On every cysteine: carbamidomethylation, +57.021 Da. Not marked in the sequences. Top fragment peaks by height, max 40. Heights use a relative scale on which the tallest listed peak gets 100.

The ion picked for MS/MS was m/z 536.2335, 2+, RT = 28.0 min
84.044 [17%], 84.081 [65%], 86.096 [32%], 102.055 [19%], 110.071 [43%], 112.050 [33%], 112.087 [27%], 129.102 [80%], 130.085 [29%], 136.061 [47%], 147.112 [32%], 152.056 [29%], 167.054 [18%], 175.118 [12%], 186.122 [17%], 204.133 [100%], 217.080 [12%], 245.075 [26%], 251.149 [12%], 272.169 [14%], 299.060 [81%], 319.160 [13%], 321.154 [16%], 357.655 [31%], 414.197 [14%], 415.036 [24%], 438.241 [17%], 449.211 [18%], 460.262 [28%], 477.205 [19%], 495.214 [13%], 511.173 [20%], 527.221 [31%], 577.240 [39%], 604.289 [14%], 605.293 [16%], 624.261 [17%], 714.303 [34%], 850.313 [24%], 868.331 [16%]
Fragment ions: y1 +K (147.112); y2 +G (204.133); y3 +D (319.160); y5 +EE (577.240); y6 +H (714.303); y6(2+) (357.655); y7(2+) +L (414.197); b2 +ED (245.075); b4 +LH (495.214); b5 +E (624.261); b7 +ED (868.331); y1-18 (129.102); y1-17 (130.085); y2-18 (186.122); b4-18 (477.205); b7-18 (850.313); a1 (102.055); a2 (217.080); parent-18(2+) (527.221); int(LH) (251.149); int(HEED) (511.173); immonium E-18 (84.044); immonium K-17 (84.081); immonium L/I (86.096); immonium H (110.071)
Proposed sequence: EDLHEEDGK
Assignment confidence: 0.99
Lower-ranked matches: none
Modified residues: none
Elemental formula: C43H66N12O20
Precursor error: +0.8 ppm
Matched intensity: 66%
Backbone bonds with an ion: 7 of 8
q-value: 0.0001
Measured neutral mass: 1070.452 Da

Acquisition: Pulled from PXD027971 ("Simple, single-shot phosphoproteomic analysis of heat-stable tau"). Species in the dataset: Macaca mulatta and Rattus norvegicus. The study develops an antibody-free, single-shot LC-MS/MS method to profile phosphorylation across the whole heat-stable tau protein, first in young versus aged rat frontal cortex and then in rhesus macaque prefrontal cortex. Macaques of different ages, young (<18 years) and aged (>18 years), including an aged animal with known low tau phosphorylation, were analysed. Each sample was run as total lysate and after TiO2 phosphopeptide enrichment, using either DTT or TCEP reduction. Protease for the digest: trypsin. Data acquired on Q Exactive.